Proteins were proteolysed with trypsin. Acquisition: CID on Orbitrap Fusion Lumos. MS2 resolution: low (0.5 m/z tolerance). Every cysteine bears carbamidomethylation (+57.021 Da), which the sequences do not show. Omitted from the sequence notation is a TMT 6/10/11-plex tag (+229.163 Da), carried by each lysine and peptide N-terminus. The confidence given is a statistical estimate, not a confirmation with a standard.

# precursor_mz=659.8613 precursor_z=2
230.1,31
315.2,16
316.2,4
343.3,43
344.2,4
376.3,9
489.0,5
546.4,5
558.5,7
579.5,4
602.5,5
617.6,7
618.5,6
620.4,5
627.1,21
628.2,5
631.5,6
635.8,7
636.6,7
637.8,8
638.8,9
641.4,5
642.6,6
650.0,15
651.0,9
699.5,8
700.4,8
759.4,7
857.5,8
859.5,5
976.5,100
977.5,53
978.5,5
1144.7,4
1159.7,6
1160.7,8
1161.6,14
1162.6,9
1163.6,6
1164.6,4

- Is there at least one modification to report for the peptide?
  The answer is no.

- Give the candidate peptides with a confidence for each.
  IPCVSAWTR (confidence 90%)

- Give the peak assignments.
  315.2 is a1+, 343.3 is b1+, 489.0 is y8++, 602.5 is y5-H2O+, 620.4 is y5+, 699.5 is b4+, 857.5 is b6+, 976.5 is y8+, 977.5 is y8+ 13C, 1144.7 is b8+

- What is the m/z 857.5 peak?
  m/z 857.5 is due to b6+, that is, the first 6 residues (IPCVSA), charge 1+.

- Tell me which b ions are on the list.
  b1, b4, b6 and b8.